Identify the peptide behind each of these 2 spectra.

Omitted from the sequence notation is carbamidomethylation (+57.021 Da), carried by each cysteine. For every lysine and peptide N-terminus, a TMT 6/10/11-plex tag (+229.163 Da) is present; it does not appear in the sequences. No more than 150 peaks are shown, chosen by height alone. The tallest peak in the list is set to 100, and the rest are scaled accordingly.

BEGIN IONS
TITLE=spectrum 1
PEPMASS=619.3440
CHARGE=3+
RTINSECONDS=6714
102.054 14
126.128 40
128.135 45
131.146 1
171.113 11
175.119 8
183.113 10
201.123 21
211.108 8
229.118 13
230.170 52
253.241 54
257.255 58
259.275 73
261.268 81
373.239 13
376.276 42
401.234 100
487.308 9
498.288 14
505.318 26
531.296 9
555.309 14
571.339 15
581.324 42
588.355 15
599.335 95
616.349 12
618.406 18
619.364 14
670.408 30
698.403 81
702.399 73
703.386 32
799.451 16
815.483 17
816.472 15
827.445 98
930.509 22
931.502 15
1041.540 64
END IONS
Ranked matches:
- GNPTVEVDLNT(-h2o)EK (90%)
Annotation:
| m/z | ion |
|---|---|
| 376.276 | y1 |
| 505.318 | y2 |
| 588.355 | y3 |
| 702.399 | y4 |
| 815.483 | y5 |
| 930.509 | y6 |
| 401.234 | b2 |
| 498.288 | b3 |
| 599.335 | b4 |
| 698.403 | b5 |
| 827.445 | b6 |
| 1041.540 | b8 |
| 487.308 | y2-H2O |
| 581.324 | b4-H2O |
| 373.239 | a2 |
| 571.339 | a4 |
| 670.408 | a5 |
| 799.451 | a6 |
| 183.113 | internal TV-H2O |
| 201.123 | internal TV |
| 211.108 | internal VE-H2O |
| 229.118 | internal VE |
| 102.054 | Imm-E |
| 230.170 | whole tag |
| 126.128 | reporter ion |
| 128.135 | reporter ion |
| 131.146 | reporter ion |

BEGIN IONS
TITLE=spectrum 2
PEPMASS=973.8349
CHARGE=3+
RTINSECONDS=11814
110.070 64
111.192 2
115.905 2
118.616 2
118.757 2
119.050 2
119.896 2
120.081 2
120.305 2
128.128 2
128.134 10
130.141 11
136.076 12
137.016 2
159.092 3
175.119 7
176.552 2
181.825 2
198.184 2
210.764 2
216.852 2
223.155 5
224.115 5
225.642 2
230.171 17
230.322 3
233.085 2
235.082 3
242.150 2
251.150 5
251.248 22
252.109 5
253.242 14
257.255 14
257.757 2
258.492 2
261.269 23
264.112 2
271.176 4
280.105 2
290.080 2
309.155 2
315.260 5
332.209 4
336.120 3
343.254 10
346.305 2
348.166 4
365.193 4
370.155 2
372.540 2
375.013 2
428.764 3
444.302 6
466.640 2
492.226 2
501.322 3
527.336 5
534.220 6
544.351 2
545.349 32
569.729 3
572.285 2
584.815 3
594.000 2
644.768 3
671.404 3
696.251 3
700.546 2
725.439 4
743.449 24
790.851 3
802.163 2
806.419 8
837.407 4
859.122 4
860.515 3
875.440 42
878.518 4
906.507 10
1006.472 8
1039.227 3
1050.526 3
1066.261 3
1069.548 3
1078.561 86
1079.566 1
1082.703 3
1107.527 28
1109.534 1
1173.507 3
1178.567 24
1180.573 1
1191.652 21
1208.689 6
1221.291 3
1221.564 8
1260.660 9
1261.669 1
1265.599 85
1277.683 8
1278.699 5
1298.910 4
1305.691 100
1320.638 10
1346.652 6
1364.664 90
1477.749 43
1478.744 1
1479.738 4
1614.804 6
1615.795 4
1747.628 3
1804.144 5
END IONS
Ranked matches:
- LTTPTYGDLNHLVSATMS(-h2o)GVTTCLR (85%)
- anything else (15%)
Annotation:
| m/z | ion |
|---|---|
| 175.119 | y1 |
| 806.419 | y7 |
| 875.440 | y8 |
| 1006.472 | y9 |
| 1107.527 | y10 |
| 1178.567 | y11 |
| 1265.599 | y12 |
| 1364.664 | y13 |
| 1477.749 | y14 |
| 1614.804 | y15 |
| 343.254 | b1 |
| 444.302 | b2 |
| 545.349 | b3 |
| 743.449 | b5 |
| 906.507 | b6 |
| 1078.561 | b8 |
| 1191.652 | b9 |
| 1305.691 | b10 |
| 271.176 | y2-NH3 |
| 1346.652 | y13-H2O |
| 527.336 | b3-H2O |
| 725.439 | b5-H2O |
| 315.260 | a1 |
| 878.518 | a6 |
| 223.155 | internal HL-CO |
| 224.115 | internal NH-CO |
| 251.150 | internal HL |
| 252.109 | internal NH |
| 336.120 | internal YGD |
| 365.193 | internal LNH |
| 534.220 | internal PTYGD |
| 110.070 | Imm-H |
| 136.076 | Imm-Y |
| 230.171 | whole tag |
| 128.128 | reporter ion |
| 128.134 | reporter ion |
| 130.141 | reporter ion |
| 1079.566 | b8 isotope |
| 1478.744 | y14 isotope |
| 1615.795 | y15 isotope |

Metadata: Derived from Mytilus galloprovincialis. The protease used was trypsin. MS used: LTQ Orbitrap Elite.